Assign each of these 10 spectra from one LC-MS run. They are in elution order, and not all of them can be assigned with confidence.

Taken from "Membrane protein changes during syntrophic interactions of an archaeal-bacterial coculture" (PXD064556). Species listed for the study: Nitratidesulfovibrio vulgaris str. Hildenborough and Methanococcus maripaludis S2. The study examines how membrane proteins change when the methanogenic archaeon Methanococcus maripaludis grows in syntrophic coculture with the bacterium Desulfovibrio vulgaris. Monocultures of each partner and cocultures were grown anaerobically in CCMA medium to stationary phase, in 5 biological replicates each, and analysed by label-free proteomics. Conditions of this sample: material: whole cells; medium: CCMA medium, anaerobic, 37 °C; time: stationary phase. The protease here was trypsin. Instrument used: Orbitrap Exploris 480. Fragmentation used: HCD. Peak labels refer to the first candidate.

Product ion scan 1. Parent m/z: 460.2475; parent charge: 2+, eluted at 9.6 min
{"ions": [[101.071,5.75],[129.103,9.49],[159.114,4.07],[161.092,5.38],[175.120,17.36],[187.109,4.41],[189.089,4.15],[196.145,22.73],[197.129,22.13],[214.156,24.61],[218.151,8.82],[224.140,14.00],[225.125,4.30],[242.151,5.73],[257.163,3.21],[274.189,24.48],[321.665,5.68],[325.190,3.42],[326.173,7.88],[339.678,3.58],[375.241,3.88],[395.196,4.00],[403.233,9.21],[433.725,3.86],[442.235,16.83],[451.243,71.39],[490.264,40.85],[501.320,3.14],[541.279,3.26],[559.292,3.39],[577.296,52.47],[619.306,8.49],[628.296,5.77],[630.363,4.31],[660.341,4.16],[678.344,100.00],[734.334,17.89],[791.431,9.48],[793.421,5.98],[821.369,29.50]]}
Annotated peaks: 175.12 [y1 +R]; 274.19 [y2 +V]; 403.23 [y3 +E]; 490.26 [y4 +S]; 577.30 [y5 +S]; 678.34 [y6 +T]; 339.68 [y6++]; 791.43 [y7 +L]; 242.15 [b2 +QL]; 257.16 [y2-NH3]; 224.14 [b2-H2O]; 225.13 [b2-NH3]; 325.19 [b3-H2O]; 326.17 [b3-NH3]; 628.30 [b6-H2O]; 101.07 [a1]; 214.16 [a2]; 451.24 [p-H2O++]; 161.09 [int(TS-CO)]; 189.09 [int(TS)]
Top candidate: QLTSSEVR (0.99)

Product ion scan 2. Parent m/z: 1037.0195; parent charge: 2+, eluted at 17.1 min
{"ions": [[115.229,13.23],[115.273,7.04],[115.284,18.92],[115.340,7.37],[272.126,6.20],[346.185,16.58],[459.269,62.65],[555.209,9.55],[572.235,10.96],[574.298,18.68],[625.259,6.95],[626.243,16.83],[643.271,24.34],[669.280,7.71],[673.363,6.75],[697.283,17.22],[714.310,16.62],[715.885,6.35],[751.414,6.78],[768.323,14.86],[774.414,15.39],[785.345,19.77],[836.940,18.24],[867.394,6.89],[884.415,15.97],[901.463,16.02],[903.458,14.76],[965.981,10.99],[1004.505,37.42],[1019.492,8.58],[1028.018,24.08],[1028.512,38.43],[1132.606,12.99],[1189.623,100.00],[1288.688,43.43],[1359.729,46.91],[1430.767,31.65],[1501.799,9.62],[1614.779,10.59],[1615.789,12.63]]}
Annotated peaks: 346.19 [y4]; 459.27 [y5 +L]; 574.30 [y6 +D]; 673.36 [y7 +V]; 774.41 [y8 +T]; 903.46 [y9 +E]; 1004.51 [y10 +T]; 1132.61 [y11 +K]; 1189.62 [y12 +G]; 1288.69 [y13 +V]; 1359.73 [y14 +A]; 1430.77 [y15 +A]; 715.89 [y15++]; 1501.80 [y16 +A]; 836.94 [y18++ +GN]; 901.46 [y19++ +E]; 965.98 [y20++ +E]; 272.13 [b3 +AAE]; 572.24 [b6 +EGN]; 643.27 [b7 +A]; 714.31 [b8 +A]; 785.35 [b9 +A]; 884.42 [b10 +V]; 1614.78 [b17]; 555.21 [b6-NH3]; 625.26 [b7-H2O]; 626.24 [b7-NH3]; 697.28 [b8-NH3]; 768.32 [b9-NH3]; 867.39 [b10-NH3]; 1028.02 [p-H2O++]; 1028.51 [p-NH3++]; 1615.79 [b17 13C]
Top candidate: AAEEGNAAAVGKTETVDLGGGR (0.99)

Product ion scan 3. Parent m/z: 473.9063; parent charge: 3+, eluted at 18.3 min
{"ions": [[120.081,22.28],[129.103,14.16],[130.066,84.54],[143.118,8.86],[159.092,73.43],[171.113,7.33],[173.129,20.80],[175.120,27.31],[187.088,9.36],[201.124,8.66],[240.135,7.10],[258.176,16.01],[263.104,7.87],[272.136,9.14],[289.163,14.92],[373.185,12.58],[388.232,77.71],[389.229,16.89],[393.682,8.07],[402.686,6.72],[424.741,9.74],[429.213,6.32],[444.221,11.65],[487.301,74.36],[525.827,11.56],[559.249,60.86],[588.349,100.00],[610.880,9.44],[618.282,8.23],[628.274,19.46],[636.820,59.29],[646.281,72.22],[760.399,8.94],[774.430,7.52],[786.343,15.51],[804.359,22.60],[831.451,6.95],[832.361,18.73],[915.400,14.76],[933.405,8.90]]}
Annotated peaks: 175.12 [y1 +R]; 289.16 [y2 +N]; 388.23 [y3 +V]; 487.30 [y4 +V]; 588.35 [y5 +T]; 774.43 [y6 +W]; 373.19 [b3 +RTD]; 444.22 [b4 +A]; 559.25 [b5 +D]; 646.28 [b6 +S]; 832.36 [b7 +W]; 933.41 [b8 +T]; 272.14 [y2-NH3]; 628.27 [b6-H2O]; 915.40 [b8-H2O]; 618.28 [a6]; 173.13 [int(TV-CO)]; 201.12 [int(TV)]; 159.09 [immonium W]
Top candidate: RTDADSWTVVNR (0.99)

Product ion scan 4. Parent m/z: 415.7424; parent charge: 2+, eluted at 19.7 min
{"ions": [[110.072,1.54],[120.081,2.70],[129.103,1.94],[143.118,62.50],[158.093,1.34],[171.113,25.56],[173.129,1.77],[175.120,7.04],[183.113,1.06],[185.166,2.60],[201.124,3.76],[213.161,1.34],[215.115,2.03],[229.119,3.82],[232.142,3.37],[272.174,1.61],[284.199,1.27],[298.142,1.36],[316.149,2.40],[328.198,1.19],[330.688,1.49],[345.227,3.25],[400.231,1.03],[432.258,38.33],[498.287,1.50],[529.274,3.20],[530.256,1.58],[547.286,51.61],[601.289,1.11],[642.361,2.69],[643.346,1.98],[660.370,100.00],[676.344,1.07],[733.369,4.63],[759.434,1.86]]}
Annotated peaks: 175.12 [y1 +R]; 232.14 [y2 +G]; 345.23 [y3 +L]; 432.26 [y4 +S]; 547.29 [y5 +D]; 660.37 [y6 +L]; 330.69 [y6++]; 759.43 [y7 +V]; 171.11 [b2 +AV]; 284.20 [b3 +L]; 158.09 [y1-NH3]; 215.12 [y2-NH3]; 328.20 [y3-NH3]; 529.27 [y5-H2O]; 530.26 [y5-NH3]; 642.36 [y6-H2O]; 643.35 [y6-NH3]; 143.12 [a2]; 173.13 [int(SL-CO)]; 183.11 [int(SL-H2O)]; 185.17 [int(VL-CO)]; 201.12 [int(SL)]; 213.16 [int(VL)]; 229.12 [int(LD)]; 298.14 [int(LDS-H2O)]; 316.15 [int(LDS)]
Top candidate: AVLDSLGR (0.99)

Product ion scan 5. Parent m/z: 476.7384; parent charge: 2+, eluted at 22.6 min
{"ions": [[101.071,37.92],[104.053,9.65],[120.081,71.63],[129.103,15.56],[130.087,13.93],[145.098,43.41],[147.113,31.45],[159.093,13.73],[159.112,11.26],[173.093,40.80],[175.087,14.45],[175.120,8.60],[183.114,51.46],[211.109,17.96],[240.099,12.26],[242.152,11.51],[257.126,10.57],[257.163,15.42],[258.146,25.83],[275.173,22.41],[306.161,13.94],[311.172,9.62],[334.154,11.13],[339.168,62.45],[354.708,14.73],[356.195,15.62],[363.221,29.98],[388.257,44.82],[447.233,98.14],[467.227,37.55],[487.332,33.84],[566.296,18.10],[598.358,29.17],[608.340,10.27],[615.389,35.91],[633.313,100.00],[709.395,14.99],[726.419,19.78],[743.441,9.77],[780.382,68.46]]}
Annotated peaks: 175.12 [y1 +R]; 447.23 [y4 +GTN]; 633.31 [y5 +W]; 780.38 [y6 +F]; 173.09 [b2 +TA]; 145.10 [a2]; 120.08 [immonium F]; 159.09 [immonium W]
Top candidate: TAFWGTNR (0.99)

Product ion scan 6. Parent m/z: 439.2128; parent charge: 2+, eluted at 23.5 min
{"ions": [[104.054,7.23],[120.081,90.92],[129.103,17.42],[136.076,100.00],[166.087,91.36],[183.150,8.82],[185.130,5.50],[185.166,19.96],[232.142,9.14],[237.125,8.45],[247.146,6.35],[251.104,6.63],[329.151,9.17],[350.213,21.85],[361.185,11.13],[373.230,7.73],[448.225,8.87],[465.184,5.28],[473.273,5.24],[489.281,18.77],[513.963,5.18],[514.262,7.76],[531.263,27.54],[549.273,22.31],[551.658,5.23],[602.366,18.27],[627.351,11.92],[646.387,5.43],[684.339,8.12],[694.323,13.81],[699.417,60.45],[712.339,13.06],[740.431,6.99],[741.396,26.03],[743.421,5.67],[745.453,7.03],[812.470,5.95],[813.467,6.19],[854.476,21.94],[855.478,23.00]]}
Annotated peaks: 166.09 [y1 +F]; 329.15 [y2 +Y]; 448.23 [b4]; 549.27 [b5 +T]; 712.34 [b6 +Y]; 531.26 [b5-H2O]; 694.32 [b6-H2O]; 684.34 [a6]; 104.05 [immonium M]; 120.08 [immonium F]; 136.08 [immonium Y]
Top candidate: KTSMTYF (0.95)
Probable co-eluting peptide: VLLREDLNVPLKEGR/4 at m/z 438.51, with 232.14 [y2]; 361.19 [y3]; 489.28 [y4]; 602.37 [y5]; 699.42 [y6]

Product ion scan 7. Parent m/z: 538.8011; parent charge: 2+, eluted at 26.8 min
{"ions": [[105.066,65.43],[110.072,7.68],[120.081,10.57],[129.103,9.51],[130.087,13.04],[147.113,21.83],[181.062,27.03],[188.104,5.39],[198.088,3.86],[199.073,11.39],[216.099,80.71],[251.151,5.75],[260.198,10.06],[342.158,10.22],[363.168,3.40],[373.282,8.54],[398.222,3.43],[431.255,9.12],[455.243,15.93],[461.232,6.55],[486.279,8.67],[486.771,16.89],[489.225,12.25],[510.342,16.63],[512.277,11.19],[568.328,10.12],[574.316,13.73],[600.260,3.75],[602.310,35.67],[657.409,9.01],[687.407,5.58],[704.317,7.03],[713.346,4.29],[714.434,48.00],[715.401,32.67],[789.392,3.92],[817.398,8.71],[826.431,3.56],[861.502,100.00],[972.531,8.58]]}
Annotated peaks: 147.11 [y1 +K]; 260.20 [y2 +I]; 373.28 [y3 +L]; 510.34 [y4 +H]; 657.41 [y5 +F]; 714.43 [y6 +G]; 861.50 [y7 +F]; 431.26 [y7++]; 216.10 [b2 +SQ]; 363.17 [b3 +F]; 704.32 [b6 +GFH]; 817.40 [b7 +L]; 129.10 [y1-H2O]; 130.09 [y1-NH3]; 972.53 [y8-NH3]; 486.77 [y8-NH3++]; 198.09 [b2-H2O]; 199.07 [b2-NH3]; 188.10 [a2]; 251.15 [int(HL)]; 342.16 [int(GFH)]; 398.22 [int(FHL)]; 455.24 [int(GFHL)]; 489.23 [int(FGFH)]; 110.07 [immonium H]; 120.08 [immonium F]
Top candidate: SQFGFHLIK (0.99)

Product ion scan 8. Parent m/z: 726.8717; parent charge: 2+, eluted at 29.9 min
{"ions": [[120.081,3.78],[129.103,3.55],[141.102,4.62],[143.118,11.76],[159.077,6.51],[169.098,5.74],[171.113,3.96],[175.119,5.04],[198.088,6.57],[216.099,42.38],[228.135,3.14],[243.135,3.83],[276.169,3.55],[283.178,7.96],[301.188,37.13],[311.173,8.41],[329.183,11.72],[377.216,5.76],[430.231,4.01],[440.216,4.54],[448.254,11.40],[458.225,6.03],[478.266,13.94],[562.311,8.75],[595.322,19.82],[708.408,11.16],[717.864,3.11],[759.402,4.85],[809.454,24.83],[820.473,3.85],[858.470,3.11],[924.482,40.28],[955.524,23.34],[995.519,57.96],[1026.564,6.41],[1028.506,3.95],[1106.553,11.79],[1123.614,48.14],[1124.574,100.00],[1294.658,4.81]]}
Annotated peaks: 175.12 [y1 +R]; 276.17 [y2 +T]; 377.22 [y3 +T]; 448.25 [y4 +A]; 595.32 [y5 +F]; 708.41 [y6 +L]; 809.45 [y7 +T]; 924.48 [y8 +D]; 995.52 [y9 +A]; 1294.66 [y12 +GIE]; 159.08 [b2 +TG]; 216.10 [b3 +G]; 329.18 [b4 +I]; 458.23 [b5 +E]; 1106.55 [y10-H2O]; 198.09 [b3-H2O]; 311.17 [b4-H2O]; 440.22 [b5-H2O]; 301.19 [a4]; 430.23 [a5]; 717.86 [p-H2O++]; 143.12 [int(GI-CO)]; 171.11 [int(GI)]; 228.14 [int(GGI)]; 243.14 [int(IE)]; 120.08 [immonium F]
Top candidate: TGGIEADTLFATTR (0.99)
Probable co-eluting peptide: AGSLPAPVNVLEER/2 at m/z 726.40, with 759.40 [y6]; 858.47 [y7]; 955.52 [y8]; 1026.56 [y9]; 1123.61 [y10]

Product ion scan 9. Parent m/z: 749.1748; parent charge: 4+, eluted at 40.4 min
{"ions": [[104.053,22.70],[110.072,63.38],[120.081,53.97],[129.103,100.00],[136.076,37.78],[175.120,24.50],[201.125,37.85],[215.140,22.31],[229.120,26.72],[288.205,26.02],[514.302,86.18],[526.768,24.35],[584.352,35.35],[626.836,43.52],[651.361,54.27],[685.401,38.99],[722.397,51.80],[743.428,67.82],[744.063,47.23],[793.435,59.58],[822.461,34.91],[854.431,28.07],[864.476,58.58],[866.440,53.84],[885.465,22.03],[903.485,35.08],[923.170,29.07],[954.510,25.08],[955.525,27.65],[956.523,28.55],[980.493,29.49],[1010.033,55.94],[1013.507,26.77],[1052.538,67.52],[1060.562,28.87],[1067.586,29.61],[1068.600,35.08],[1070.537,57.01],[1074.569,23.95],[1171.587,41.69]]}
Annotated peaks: 175.12 [y1 +R]; 1060.56 [y18++]; 866.44 [y14-H2O++]; 110.07 [immonium H]; 136.08 [immonium Y]
Top candidate: KVLSLPVHPSVSLDDIEYITQKIENR (0.60)
Probable co-eluting peptide: LTVRENLEIILEHTGLPAAR/3 at m/z 749.10, with 215.14 [b2]; 584.35 [y6]; 685.40 [y7]; 822.46 [y8]; 955.53 [b8]; 1068.60 [b9]

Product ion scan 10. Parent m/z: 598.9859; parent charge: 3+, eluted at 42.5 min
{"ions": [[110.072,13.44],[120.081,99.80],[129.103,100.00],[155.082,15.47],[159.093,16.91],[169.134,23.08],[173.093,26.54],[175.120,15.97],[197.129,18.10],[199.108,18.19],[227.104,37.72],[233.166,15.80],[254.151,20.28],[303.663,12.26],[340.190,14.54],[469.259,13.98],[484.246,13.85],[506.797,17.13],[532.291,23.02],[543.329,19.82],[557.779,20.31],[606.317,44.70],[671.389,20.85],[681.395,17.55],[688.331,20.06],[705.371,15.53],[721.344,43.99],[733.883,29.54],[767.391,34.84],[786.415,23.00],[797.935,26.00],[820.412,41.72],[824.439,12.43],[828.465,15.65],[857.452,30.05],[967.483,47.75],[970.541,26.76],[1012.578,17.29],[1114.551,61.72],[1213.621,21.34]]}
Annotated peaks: 175.12 [y1 +R]; 469.26 [y3 +FF]; 606.32 [y4 +H]; 303.66 [y4++]; 721.34 [y5 +D]; 820.41 [y6 +V]; 967.48 [y7 +F]; 484.25 [y7++]; 1114.55 [y8 +F]; 557.78 [y8++]; 1213.62 [y9 +V]; 705.37 [y11++ +PV]; 733.88 [y12++ +G]; 797.94 [y13++ +K]; 532.29 [y13+++]; 681.40 [b7]; 828.47 [b8 +F]; 173.09 [a2]; 155.08 [int(GP)]; 169.13 [int(PV-CO)]; 197.13 [int(PV)]; 254.15 [int(GPV)]; 110.07 [immonium H]; 120.08 [immonium F]
Top candidate: AEKGPVVFFVDHFFR (0.99)